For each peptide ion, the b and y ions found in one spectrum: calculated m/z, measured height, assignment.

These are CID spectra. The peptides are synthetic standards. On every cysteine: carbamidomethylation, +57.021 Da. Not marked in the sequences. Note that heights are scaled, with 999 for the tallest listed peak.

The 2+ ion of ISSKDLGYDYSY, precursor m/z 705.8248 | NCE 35
201.1234	23	b2
269.1132	575	y2
288.1554	6	b3
416.2504	28	b4
432.1765	185	y3
490.2402	46	b9(2+)
531.2773	103	b5
547.2035	290	y4
571.7719	170	b10(2+)
615.2878	578	b11(2+)
644.3614	585	b6
649.2828	86	y11(2+)
710.2668	5	y5
767.2883	313	y6
864.4462	999	b8
880.3723	98	y7
979.4731	492	b9
995.3993	48	y8
1123.4943	26	y9
1142.5364	676	b10
1210.5262	232	y10
1229.5685	187	b11
1297.5583	101	y11

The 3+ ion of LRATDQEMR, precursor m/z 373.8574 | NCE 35
153.5834	11	y2(2+)
171.1184	10	b3(2+)
175.1190	188	y1
218.1047	35	y3(2+)
221.6423	19	b4(2+)
270.1924	224	b2
279.1557	610	b5(2+)
282.1339	366	y4(2+)
306.1594	610	y2
339.6474	96	y5(2+)
341.2296	118	b3
343.1850	999	b6(2+)
390.1713	205	y6(2+)
407.7063	261	b7(2+)
425.6898	63	y7(2+)
435.2020	915	y3
442.2773	159	b4
473.2266	59	b8(2+)
503.7404	123	y8(2+)
557.3042	351	b5
563.2606	186	y4
678.2875	13	y5
685.3628	60	b6
779.3352	1	y6
814.4053	13	b7

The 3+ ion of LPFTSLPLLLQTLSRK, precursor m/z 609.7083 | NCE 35
211.1441	39	b2
252.1686	3	y4(2+)
303.2139	12	y2
358.2125	34	b3
366.7218	10	y6(2+)
390.2459	17	y3
423.2638	15	y7(2+)
459.2602	16	b4
503.3300	23	y4
536.3478	10	y9(2+)
546.2922	20	b5
584.8743	112	y10(2+)
604.3777	18	y5
641.4163	59	y11(2+)
659.3763	16	b6
684.9323	324	y12(2+)
732.4363	39	y6
735.4561	478	y13(2+)
756.4291	6	b7
808.9904	999	y14(2+)
841.0060	13	b15(2+)
845.5203	16	y7
857.5167	253	y15(2+)
869.5131	23	b8
958.6044	19	y8
982.5972	27	b9
1071.6885	7	y9
1095.6813	5	b10
1168.7412	8	y10
1223.7399	2	b11
1281.8253	2	y11
1324.7875	1	b12
1368.8573	1	y12
1437.8716	1	b13

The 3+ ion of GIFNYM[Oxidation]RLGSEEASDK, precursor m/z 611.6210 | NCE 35
171.1128	1	b2
175.0895	1	y3(2+)
210.6081	1	y4(2+)
262.1397	21	y2
275.1294	1	y5(2+)
318.1812	24	b3
339.6507	1	y6(2+)
349.1718	16	y3
383.1667	11	y7(2+)
411.6774	7	y8(2+)
420.2089	30	y4
432.2242	17	b4
449.7156	39	b7(2+)
468.2195	5	y9(2+)
506.2577	111	b8(2+)
534.7684	51	b9(2+)
546.2700	98	y10(2+)
549.2515	273	y5
578.2844	78	b10(2+)
595.2875	38	b5
619.7877	112	y11(2+)
642.8057	23	b11(2+)
678.2941	43	y6
701.3194	191	y12(2+)
707.3270	39	b12(2+)
742.3229	39	b6
742.8456	39	b13(2+)
758.3408	346	y13(2+)
765.3261	79	y7
786.3616	26	b14(2+)
822.3476	259	y8
831.8751	999	y14(2+)
843.8751	26	b15(2+)
888.4171	1	y15(2+)
898.4240	11	b7
935.4316	13	y9
1011.5081	7	b8
1068.5295	4	b9
1091.5327	1	y10
1155.5615	2	b10
1284.6041	1	b11
1413.6467	1	b12

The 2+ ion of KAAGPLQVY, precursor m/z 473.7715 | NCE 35
182.0812	535	y1
200.1394	24	b2
213.1290	3	b5(2+)
269.6710	9	b6(2+)
271.1765	57	b3
281.1496	398	y2
328.1979	82	b4
333.7003	181	b7(2+)
383.2345	585	b8(2+)
409.2082	72	y3
425.2507	16	b5
522.2922	12	y4
538.3348	183	b6
619.3450	87	y5
666.3933	863	b7
676.3665	98	y6
747.4036	65	y7
765.4617	999	b8
818.4407	5	y8

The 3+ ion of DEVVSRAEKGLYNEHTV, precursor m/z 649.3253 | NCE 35
219.1339	79	y2
243.1214	4	y4(2+)
245.0768	419	b2
300.1428	10	y5(2+)
344.1452	263	b3
356.1928	44	y3
379.1956	7	b7(2+)
381.6745	16	y6(2+)
438.2165	8	y7(2+)
443.2137	66	b4
466.7273	11	y8(2+)
485.2354	46	y4
507.7644	47	b9(2+)
530.2457	52	b5
530.7747	52	y9(2+)
536.2751	101	b10(2+)
592.8171	248	b11(2+)
595.2960	533	y10(2+)
599.2784	300	y5
630.8146	30	y11(2+)
674.3488	50	b12(2+)
686.3468	65	b6
708.8651	28	y12(2+)
731.3702	43	b13(2+)
752.3812	309	y13(2+)
757.3839	79	b7
762.3417	201	y6
795.8915	231	b14(2+)
801.9153	638	y14(2+)
851.4496	555	y15(2+)
864.4210	999	b15(2+)
875.4258	49	y7
886.4265	411	b8
932.4472	217	y8
1014.5214	130	b9
1060.5422	21	y9
1071.5430	10	b10
1184.6270	5	b11
1189.5848	1	y10
1260.6219	2	y11
1347.6903	6	b12
1461.7333	1	b13
1590.7759	1	b14

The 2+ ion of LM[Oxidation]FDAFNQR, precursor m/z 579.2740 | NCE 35
175.1190	14	y1
261.1267	150	b2
303.1775	30	y2
318.1666	2	y5(2+)
408.1952	73	b3
417.2205	133	y3
449.2143	121	y7(2+)
522.7320	253	y8(2+)
523.2221	253	b4
564.2889	185	y4
594.2592	35	b5
635.3260	155	y5
741.3276	59	b6
750.3529	216	y6
855.3705	20	b7
897.4213	999	y7
983.4291	18	b8
1044.4568	10	y8

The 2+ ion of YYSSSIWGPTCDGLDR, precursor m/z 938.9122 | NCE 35
290.1459	10	y2
327.1339	16	b2
403.2299	8	y3
414.1660	16	b3
460.2514	103	y4
467.2084	7	y8(2+)
501.1980	4	b4
575.2784	52	y5
588.2300	24	b5
588.7587	24	y10(2+)
688.8168	20	y12(2+)
701.3141	66	b6
732.3328	19	y13(2+)
735.3090	46	y6
775.8488	120	y14(2+)
836.3567	20	y7
857.3805	17	y15(2+)
887.3934	128	b7
933.4095	79	y8
944.4149	13	b8
990.4309	999	y9
1041.4677	4	b9
1142.5153	15	b10
1176.5103	764	y10
1289.5942	87	y11
1302.5459	13	b11
1376.6263	46	y12
1417.5729	31	b12
1463.6583	31	y13
1474.5944	11	b13
1550.6904	28	y14
1587.6785	14	b14
1702.7053	42	b15
1713.7537	1	y15

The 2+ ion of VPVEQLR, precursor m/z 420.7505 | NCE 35
175.1190	16	y1
197.1284	55	b2
273.1557	1	y4(2+)
288.2030	8	y2
296.1969	18	b3
322.6899	36	y5(2+)
371.2163	999	y6(2+)
416.2616	15	y3
545.3042	91	y4
553.2980	7	b5
644.3726	179	y5
666.3821	7	b6
741.4254	60	y6

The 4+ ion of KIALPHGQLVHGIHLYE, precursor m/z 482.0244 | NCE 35
148.0604	56	y1
157.1153	7	b3(2+)
242.1863	5	b2
262.1837	2	b5(2+)
281.1370	1	y4(2+)
282.5046	1	b8(3+)
290.1486	2	y7(3+)
311.1237	205	y2
313.2234	5	b3
323.1714	1	y8(3+)
330.7132	30	b6(2+)
353.2221	3	b10(3+)
359.2239	7	b7(2+)
366.1898	4	y6(2+)
398.9084	84	b11(3+)
417.9155	17	b12(3+)
423.2532	17	b8(2+)
424.2078	31	y3
426.3075	25	b4
434.7192	292	y7(2+)
455.6102	9	b13(3+)
501.2965	895	b14(3+)
523.3602	12	b5
538.9912	999	b15(3+)
561.2667	12	y4
561.9704	212	y15(3+)
593.3456	317	b16(3+)
597.8589	9	b11(2+)
599.6650	160	y16(3+)
604.8248	7	y10(2+)
626.3697	13	b12(2+)
633.3355	117	y11(2+)
660.4191	13	b6
674.3508	27	y5
682.9117	32	b13(2+)
701.8649	28	y12(2+)
717.4406	5	b7
731.3723	49	y6
750.3913	87	y13(2+)
751.4412	167	b14(2+)
806.9333	15	y14(2+)
807.9832	56	b15(2+)
842.4519	11	y15(2+)
845.4992	1	b8
868.4312	17	y7
958.5833	2	b9
967.4996	1	y8
1057.6517	1	b10
1080.5836	1	y9
1194.7106	1	b11
1208.6422	1	y10
1251.7321	1	b12
1265.6637	1	y11
1364.8162	1	b13

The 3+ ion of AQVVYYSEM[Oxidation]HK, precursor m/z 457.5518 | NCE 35
147.1128	15	y1
200.1030	702	b2
216.1072	9	y3(2+)
284.1717	8	y2
299.1714	189	b3
324.1445	25	y5(2+)
398.2398	32	b4
405.6762	54	y6(2+)
431.2071	103	y3
487.2078	266	y7(2+)
536.7421	999	y8(2+)
560.2497	54	y4
561.3031	41	b5
612.7713	57	b10(2+)
647.2817	78	y5
650.3055	252	y10(2+)
724.3665	8	b6
810.3451	61	y6
811.3985	20	b7
940.4411	1	b8
973.4084	57	y7
1072.4768	1	y8
1087.4764	1	b9

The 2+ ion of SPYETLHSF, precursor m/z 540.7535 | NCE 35
166.0863	73	y1
185.0921	71	b2
252.1343	3	y4(2+)
253.1183	100	y2
348.1554	91	b3
367.1794	8	y6(2+)
390.1772	126	y3
414.6980	113	b7(2+)
448.7111	469	y7(2+)
458.2140	999	b8(2+)
477.1980	125	b4
497.2375	377	y8(2+)
503.2613	89	y4
578.2457	32	b5
604.3090	243	y5
691.3297	41	b6
733.3515	197	y6
828.3887	108	b7
896.4149	249	y7
915.4207	50	b8
993.4677	3	y8

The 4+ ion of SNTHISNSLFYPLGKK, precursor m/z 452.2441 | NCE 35
138.1075	24	y2(2+)
147.1128	53	y1
149.1093	4	y4(3+)
181.4602	15	y5(3+)
202.0822	109	b2
220.5981	22	b4(2+)
223.1603	39	y4(2+)
235.8147	16	y6(3+)
271.6867	231	y5(2+)
275.2078	22	y2
277.1401	29	b5(2+)
303.1299	45	b3
322.5321	61	y8(3+)
332.2292	79	y3
351.5428	74	y9(3+)
353.2183	111	y6(2+)
418.5678	47	y11(3+)
421.1936	120	b8(2+)
426.7525	813	y7(2+)
440.1888	483	b4
445.3133	229	y4
456.2625	10	y12(3+)
477.7356	73	b9(2+)
483.2946	264	y8(2+)
501.9488	75	y13(3+)
526.8106	121	y9(2+)
535.6313	999	y14(3+)
542.3661	526	y5
551.2698	167	b10(2+)
553.2729	76	b5
573.6457	280	y15(3+)
583.8320	385	y10(2+)
627.3481	117	y11(2+)
640.3049	59	b6
681.3279	8	b12(2+)
683.8901	55	y12(2+)
705.4294	54	y6
737.8699	31	b13(2+)
752.4196	2	y13(2+)
754.3478	27	b7
766.3806	11	b14(2+)
802.9434	6	y14(2+)
841.3799	29	b8
852.4978	33	y7
859.9648	3	y15(2+)
954.4639	25	b9
965.5818	2	y8
1101.5323	6	b10

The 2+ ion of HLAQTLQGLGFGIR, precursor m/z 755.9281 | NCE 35
251.1503	310	b2
288.2030	49	y2
322.1874	66	b3
345.2245	68	y3
360.2136	11	y7(2+)
424.2429	25	y8(2+)
425.2325	25	b8(2+)
450.2459	67	b4
481.7745	14	b9(2+)
492.2929	70	y4
510.2853	22	b10(2+)
531.3087	10	y10(2+)
549.3143	270	y5
551.2936	57	b5
595.3380	41	y11(2+)
612.3302	17	b12(2+)
630.8566	36	y12(2+)
662.3984	215	y6
664.3777	199	b6
668.8723	28	b13(2+)
687.3986	37	y13(2+)
719.4199	425	y7
792.4363	174	b7
847.4785	357	y8
849.4577	49	b8
960.5625	206	y9
962.5418	219	b9
1019.5632	84	b10
1061.6102	332	y10
1166.6317	86	b11
1189.6688	353	y11
1223.6531	24	b12
1260.7059	999	y12
1336.7372	56	b13
1373.7899	82	y13